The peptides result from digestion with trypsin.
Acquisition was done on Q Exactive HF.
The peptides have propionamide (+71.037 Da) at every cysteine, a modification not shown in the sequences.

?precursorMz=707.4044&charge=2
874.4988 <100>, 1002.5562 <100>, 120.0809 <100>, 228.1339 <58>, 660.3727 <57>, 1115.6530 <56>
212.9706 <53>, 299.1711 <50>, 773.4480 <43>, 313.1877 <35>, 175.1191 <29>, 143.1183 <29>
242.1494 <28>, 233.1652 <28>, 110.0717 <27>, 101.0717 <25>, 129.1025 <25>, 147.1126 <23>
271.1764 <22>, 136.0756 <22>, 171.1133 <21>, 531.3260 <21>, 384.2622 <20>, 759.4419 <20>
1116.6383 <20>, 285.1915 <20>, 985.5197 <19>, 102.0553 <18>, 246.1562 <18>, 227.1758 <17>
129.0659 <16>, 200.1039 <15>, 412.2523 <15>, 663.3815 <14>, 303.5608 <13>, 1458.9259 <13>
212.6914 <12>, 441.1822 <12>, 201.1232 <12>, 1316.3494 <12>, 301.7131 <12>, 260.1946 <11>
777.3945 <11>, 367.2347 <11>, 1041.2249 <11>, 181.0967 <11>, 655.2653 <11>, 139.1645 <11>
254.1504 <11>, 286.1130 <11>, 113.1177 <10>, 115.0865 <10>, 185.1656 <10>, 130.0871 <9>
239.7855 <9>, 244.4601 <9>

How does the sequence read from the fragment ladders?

The precursor m/z of 707.4044 at charge 2+ translates to a neutral mass of 1412.794 Da.

Reading from the C-terminal end, the y series starts at water plus a proton (19.018):
y1 175.1191: +156.1013 = R
y2 246.1562: +71.0371 = A
y ion 531.3260: +285.1698 = an unresolved gap
y ion 660.3727: +129.0467 = E
y ion 773.4480: +113.0753 = L/I
y ion 874.4988: +101.0508 = T
y ion 1002.5562: +128.0574 = Q
y ion 1115.6530: +113.0968 = L/I
Mass difference, last y ion to MH+: 298.15 = an unresolved gap

We read the b series from the N-terminus, starting from a proton (1.007):
b2 171.1133: +170.1060 = a gap that fits A + V, or G + L/I (order open)
b3 228.1339: +57.0206 = G
b4 299.1711: +71.0372 = A
b5 412.2523: +113.0812 = L/I

Combined: <170.1060>GALQTLE<285.1698>AR. These steps give only the mass of each gap. Leu and Ile weigh the same, so both are written L.

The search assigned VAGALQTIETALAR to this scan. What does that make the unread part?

VA accounts for the 170.1060 gap (calc. 170.106).
TAL accounts for the 285.1698 gap (calc. 285.169).
The whole peptide comes to 1412.799 Da, against 1412.794 measured.

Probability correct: 0.99
Labelled peaks: 101.0717 = imm Q; 102.0553 = imm E; 129.0659 = internal AG; 143.1183 = a(2); 171.1133 = b(2); 175.1191 = y(1); 200.1039 = internal AGA; 228.1339 = b(3); 242.1494 = internal LQ; 246.1562 = y(2); 271.1764 = a(4); 299.1711 = b(4); 313.1877 = internal ALQ; 384.2622 = a(5); 412.2523 = b(5); 531.3260 = y(5); 660.3727 = y(6); 773.4480 = y(7); 874.4988 = y(8); 985.5197 = y(9)-NH3; 1002.5562 = y(9); 1115.6530 = y(10)